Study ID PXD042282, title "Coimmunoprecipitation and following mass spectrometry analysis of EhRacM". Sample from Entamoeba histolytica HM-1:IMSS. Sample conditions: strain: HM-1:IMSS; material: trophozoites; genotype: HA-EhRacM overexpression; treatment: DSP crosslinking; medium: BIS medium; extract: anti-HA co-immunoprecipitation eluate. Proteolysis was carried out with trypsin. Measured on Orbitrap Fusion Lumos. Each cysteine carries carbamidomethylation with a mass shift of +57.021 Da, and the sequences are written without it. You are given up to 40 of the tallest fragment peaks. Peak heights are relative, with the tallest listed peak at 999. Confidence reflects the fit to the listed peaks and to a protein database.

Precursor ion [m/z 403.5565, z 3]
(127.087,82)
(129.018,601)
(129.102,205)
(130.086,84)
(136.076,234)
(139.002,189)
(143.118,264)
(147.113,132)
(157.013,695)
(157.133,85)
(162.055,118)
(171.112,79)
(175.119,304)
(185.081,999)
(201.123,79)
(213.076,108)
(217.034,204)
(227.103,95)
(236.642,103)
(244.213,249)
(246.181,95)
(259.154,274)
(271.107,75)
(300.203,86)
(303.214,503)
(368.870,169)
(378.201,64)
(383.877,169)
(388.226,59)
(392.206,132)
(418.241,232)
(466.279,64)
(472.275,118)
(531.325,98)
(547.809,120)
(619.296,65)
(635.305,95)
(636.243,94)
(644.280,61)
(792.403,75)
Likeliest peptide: NYRPFLDKR
Probability: 99%
Molecular formula: C55H85N17O14; Matched intensity: 25%; Bond coverage: 7 of 8; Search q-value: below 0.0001; Residues the ladder does not order: P4-F5
Peaks accounted for:
- 136.076: imm. Y
- 175.119: y1+
- 259.154: y6+++
- 303.214: y2+
- 388.226: y6++
- 418.241: y3+
- 466.279: y7++
- 531.325: y4+
- 547.809: y8++